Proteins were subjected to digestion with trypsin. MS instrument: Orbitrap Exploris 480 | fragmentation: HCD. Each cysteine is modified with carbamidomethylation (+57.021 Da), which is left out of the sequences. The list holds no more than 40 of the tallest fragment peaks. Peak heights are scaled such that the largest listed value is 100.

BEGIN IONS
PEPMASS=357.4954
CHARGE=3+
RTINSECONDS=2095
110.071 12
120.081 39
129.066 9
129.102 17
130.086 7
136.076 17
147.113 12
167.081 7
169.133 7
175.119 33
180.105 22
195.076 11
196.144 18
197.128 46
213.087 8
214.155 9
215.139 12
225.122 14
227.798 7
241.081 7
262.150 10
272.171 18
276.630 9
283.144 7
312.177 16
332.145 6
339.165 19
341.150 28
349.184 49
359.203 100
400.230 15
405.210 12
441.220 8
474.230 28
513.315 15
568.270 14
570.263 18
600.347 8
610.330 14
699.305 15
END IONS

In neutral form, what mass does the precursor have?
1069.464 Da, from (m/z − 1.00728) × 3.

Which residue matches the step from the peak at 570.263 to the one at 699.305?
The step is 129.042; glutamate (E) has residue mass 129.043 and matches it.

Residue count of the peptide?
The peptide has 8 residues.

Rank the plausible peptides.
EELEEEHR 0.99

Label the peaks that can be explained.
| m/z | ion |
|---|---|
| 175.12 | y1 |
| 341.15 | y5-H2O 2+ |
| 570.26 | y4 |
| 312.18 | y2 |
| 699.31 | y5 |
| 110.07 | imm. H |
| 276.63 | y4-H2O 2+ |
| 441.22 | y3 |
| 241.08 | b2-H2O |

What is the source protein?
Matrix-remodeling-associated protein 7 (Mxra7, Q9CZH7), residues 134 to 141.